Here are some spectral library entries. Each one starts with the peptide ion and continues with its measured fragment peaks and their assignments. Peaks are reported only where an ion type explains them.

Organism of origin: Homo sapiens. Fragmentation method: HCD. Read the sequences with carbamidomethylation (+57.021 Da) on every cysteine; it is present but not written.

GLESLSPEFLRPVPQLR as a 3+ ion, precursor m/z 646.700
102.055 13 E immonium
120.081 13 F immonium
143.118 89 a2
171.113 45 b2
173.128 5 internal-SL-28
175.119 9 y1
189.087 3 internal-ES-28
199.071 6 internal-ES-18
201.124 5 internal-SL
215.139 2 internal-LE-28
217.082 4 internal-ES
227.103 2 internal-PE
243.134 3 internal-LE
300.155 8 b3
369.177 7 b4-18
387.187 6 b4
482.262 3 b5-18
496.287 3 y4-17
513.316 2 y4
563.349 8 y9^2+
627.870 3 y10^2+
640.694 3 precursor-18^3+
641.028 4 precursor-17^3+
667.883 3 y11-17^2+
676.396 63 y11^2+
709.436 6 y6
710.906 2 y12-18^2+
711.401 3 y12-17^2+
719.912 100 y12^2+
776.454 35 y13^2+
810.963 5 y14-18^2+
819.970 86 y14^2+
875.488 13 y15-18^2+
884.492 58 y15^2+
Confidence: very strong